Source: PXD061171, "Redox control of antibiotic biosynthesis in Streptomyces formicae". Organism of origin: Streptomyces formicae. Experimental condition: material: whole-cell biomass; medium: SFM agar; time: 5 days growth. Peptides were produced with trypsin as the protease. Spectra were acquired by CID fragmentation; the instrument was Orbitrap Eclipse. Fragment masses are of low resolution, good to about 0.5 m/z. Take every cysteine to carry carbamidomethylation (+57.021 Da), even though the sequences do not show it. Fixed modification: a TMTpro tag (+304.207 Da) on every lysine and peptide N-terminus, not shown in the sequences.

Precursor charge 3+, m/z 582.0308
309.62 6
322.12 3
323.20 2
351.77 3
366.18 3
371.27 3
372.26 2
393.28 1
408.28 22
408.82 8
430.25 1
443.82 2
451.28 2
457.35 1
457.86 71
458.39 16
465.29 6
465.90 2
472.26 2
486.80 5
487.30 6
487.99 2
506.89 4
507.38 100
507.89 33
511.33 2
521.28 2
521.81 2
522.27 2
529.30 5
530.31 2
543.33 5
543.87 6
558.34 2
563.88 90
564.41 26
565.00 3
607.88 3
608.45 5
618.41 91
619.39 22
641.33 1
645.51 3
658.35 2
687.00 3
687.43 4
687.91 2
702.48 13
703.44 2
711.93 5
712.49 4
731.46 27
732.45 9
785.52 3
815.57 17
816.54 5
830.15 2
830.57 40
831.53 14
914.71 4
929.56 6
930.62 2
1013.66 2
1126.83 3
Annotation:
  366.18 y6++
  393.28 y3+
  408.28 b5++
  457.86 b6++
  465.29 y8++
  507.38 b7++
  521.28 y4+
  563.88 b8++
  618.41 y5+
  619.39 y5+ 13C
  645.51 b3+
  702.48 b4+
  703.44 b4+ 13C
  731.46 y6+
  732.45 y6+ 13C
  785.52 b12++
  815.57 b5+
  816.54 b5+ 13C
  830.57 y7+
  831.53 y7+ 13C
  914.71 b6+
  929.56 y8+
  930.62 y8+ 13C
  1013.66 b7+
  1126.83 b8+
Best candidate: QVLGLVVLPQAFR (secure)
Modified residues: only the fixed ones
Calculated monoisotopic mass: 1743.0732 Da
Precursor mass error: -1.5 ppm
Backbone bonds with an ion: 9 of 12
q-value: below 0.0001
Organism: Streptomyces formicae